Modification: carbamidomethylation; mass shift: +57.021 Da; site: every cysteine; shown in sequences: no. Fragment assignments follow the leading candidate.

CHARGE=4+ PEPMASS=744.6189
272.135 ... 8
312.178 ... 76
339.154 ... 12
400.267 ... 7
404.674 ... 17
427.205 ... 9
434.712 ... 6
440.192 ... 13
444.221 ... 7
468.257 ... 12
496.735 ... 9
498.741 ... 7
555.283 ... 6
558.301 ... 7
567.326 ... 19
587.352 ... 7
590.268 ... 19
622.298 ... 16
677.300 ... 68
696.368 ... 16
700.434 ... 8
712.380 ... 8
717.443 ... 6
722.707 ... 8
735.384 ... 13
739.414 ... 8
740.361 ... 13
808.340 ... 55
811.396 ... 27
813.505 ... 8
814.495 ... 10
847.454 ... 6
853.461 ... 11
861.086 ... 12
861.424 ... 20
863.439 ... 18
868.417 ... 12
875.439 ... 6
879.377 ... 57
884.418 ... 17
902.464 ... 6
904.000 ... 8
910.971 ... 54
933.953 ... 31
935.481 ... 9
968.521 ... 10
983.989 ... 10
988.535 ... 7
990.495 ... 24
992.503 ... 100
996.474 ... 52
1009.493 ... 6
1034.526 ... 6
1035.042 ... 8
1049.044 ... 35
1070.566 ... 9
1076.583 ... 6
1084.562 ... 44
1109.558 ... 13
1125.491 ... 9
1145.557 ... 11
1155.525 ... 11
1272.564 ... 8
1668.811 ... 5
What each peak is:
| m/z | ion |
|---|---|
| 272.135 | b2 |
| 312.178 | y2 |
| 339.154 | y5++ |
| 404.674 | y6++ |
| 427.205 | y3 |
| 434.712 | b8++ |
| 440.192 | y7++ |
| 468.257 | b4 |
| 496.735 | y8++ |
| 498.741 | b9++ |
| 555.283 | b10++ |
| 567.326 | b5 |
| 590.268 | y4 |
| 677.300 | y5 |
| 696.368 | b6 |
| 739.414 | b13++ |
| 740.361 | precursor-NH3++++ |
| 808.340 | y6 |
| 811.396 | b7 |
| 853.461 | b15++ |
| 868.417 | b8 |
| 879.377 | y7 |
| 884.418 | y14++ |
| 902.464 | b16-NH3++ |
| 910.971 | b16++ |
| 933.953 | y15++ |
| 983.989 | b17-NH3++ |
| 990.495 | y16++ |
| 992.503 | b17++ |
| 996.474 | b9 |
| 1049.044 | b18++ |
| 1084.562 | b19++ |
| 1109.558 | b10 |
| 1155.525 | y9 |
Plausible peptides: {"DRPVVEDGQIVIRPMN[Deamidated]YLAMSYDHR": "very strong, 98%"}
Molecular formula: C129H203N37O40S2
Calculated monoisotopic mass: 2974.4429 Da
Precursor neutral mass: 2974.446 Da

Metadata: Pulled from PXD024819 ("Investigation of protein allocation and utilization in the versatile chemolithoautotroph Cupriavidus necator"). The sample comes from Cupriavidus necator H16. The sample: strain: H16 (DSM 428); genome: GCA_000009285.2; material: whole cells; setting: chemostat steady state; medium: minimal medium, ammonium limitation (fructose carbon source); dilution rate: 0.25 per hour. Protein digestion was performed with trypsin. Which instrument and fragmentation? Q Exactive HF and HCD.